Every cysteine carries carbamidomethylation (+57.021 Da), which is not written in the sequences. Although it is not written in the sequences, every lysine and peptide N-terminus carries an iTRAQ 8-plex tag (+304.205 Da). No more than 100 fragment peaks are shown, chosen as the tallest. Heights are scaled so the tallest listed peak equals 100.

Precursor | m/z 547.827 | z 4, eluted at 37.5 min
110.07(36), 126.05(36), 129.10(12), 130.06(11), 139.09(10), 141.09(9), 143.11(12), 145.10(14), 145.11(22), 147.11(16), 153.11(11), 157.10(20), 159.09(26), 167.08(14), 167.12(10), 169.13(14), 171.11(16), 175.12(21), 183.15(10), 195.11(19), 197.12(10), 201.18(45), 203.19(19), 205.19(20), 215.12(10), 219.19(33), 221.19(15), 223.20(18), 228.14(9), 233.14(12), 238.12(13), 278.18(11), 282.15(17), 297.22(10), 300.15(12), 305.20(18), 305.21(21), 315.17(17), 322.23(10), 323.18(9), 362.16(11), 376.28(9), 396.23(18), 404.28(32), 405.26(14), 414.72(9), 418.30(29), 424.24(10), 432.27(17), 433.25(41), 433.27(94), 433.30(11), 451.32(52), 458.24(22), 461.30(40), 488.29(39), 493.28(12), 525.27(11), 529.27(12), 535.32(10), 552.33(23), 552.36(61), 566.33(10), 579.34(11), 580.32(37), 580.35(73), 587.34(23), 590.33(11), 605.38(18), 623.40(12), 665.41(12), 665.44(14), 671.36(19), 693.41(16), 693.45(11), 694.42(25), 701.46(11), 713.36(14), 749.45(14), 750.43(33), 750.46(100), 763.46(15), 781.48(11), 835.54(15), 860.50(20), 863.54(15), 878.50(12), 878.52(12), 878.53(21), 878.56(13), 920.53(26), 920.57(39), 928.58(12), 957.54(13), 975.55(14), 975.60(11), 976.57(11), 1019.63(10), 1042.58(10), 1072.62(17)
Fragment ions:
- 282.15: internal PPS
- 305.21: intact tag
- 433.27: b1
- 451.32: y1
- 488.29: y7++
- 552.36: y2
- 580.35: b2
- 605.38: y3-H2O
- 623.40: y3
- 665.44: a3
- 693.41: b3
- 750.46: b4
- 763.46: y5-H2O
- 781.48: y5
- 835.54: a5
- 860.50: y6-H2O
- 863.54: b5
- 878.52: y15++
- 878.53: y6
- 1019.63: b7
- 1072.62: y8
Hits: {"QFLGLGVPPPPSAATK": "very strong"}
PTMs: only the fixed ones | Theoretical neutral mass: 2187.2877 Da | Intensity explained: 32% | Source protein: WDFY family member 4 (WDFY4, A0ABI7WG71) | Location: 924-939

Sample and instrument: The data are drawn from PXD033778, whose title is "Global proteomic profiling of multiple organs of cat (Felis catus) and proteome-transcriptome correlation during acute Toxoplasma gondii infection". Source organism: Felis catus. The sample: time: 7 days post-infection. Protease for the digest: trypsin. Analysis was carried out on TripleTOF 5600.